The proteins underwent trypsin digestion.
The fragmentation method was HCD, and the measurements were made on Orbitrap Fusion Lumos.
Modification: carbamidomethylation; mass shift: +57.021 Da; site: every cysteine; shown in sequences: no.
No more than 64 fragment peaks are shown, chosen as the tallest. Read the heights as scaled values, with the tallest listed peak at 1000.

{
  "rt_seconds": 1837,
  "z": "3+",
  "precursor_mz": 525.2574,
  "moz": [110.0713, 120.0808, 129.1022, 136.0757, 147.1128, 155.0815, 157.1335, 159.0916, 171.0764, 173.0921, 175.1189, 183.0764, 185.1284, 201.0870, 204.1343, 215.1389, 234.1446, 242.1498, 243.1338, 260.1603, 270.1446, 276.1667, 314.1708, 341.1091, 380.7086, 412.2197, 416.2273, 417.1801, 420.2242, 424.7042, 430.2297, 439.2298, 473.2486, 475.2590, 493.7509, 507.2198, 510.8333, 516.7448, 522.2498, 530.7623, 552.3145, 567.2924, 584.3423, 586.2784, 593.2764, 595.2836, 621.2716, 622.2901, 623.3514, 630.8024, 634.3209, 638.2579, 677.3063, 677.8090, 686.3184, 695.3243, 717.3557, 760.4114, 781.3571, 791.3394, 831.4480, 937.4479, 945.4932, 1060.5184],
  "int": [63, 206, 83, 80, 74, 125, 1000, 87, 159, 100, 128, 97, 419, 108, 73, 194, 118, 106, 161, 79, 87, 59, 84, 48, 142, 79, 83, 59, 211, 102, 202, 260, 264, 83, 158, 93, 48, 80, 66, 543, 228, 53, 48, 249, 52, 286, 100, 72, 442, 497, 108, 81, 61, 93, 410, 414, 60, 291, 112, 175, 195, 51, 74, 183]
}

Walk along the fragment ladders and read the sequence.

The precursor, m/z 525.2574 with charge state 3+, has neutral mass 1572.750 Da.

y series, C-terminal residue first, counted from water plus a proton (19.018):
y1 175.1189: +156.1011 = R
y2 276.1667: +101.0478 = T
y3 439.2298: +163.0631 = Y
y4 552.3145: +113.0847 = L/I
y5 623.3514: +71.0369 = A
y6 760.4114: +137.0600 = H
y7 831.4480: +71.0366 = A
y8 945.4932: +114.0452 = N
y9 1060.5184: +115.0252 = a gap consistent with D
Last y ion to whole peptide (MH+): 513.24 = residues not identified by this step

The b-ion series, read from the N-terminus, with a start of 1.007 (one proton):
b2 185.1284: +184.1211 = a gap, perhaps A + L/I
b3 314.1708: +129.0424 = E

b 314.1708 plus y 1060.5184 differs from the neutral mass plus two protons by 200.08 = a gap, perhaps A + E

That gives (184.1211 Da)E(200.08 Da)(115.0252 Da)NAHALYTR; these steps do not settle the rest. Any L could be I.

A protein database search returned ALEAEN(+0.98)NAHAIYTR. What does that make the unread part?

AL accounts for the 184.1211 gap (calc. 184.121).
AE accounts for the 200.08 gap (calc. 200.080).
N(+0.98) accounts for the 115.0252 gap (calc. 115.027).
Total: 1572.753 Da calculated, 1572.750 Da from the precursor.

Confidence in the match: 98%
Peaks accounted for:
- 175.12: y1+
- 276.17: y2+
- 439.23: y3+
- 552.31: y4+
- 623.35: y5+
- 760.41: y6+
- 380.71: y6++
- 831.45: y7+
- 416.23: y7++
- 945.49: y8+
- 473.25: y8++
- 1060.52: y9+
- 530.76: y9++
- 595.28: y10++
- 630.80: y11++
- 695.32: y12++
- 185.13: b2+
- 314.17: b3+
- 522.25: y9-NH3++
- 586.28: y10-H2O++
- 622.29: y11-NH3++
- 686.32: y12-H2O++
- 157.13: a2+
- 173.09: internal-EA-CO
- 183.08: internal-EA-H2O
- 201.09: internal-EA
- 215.14: internal-LE-CO
- 243.13: internal-LE
- 110.07: H immonium
- 136.08: Y immonium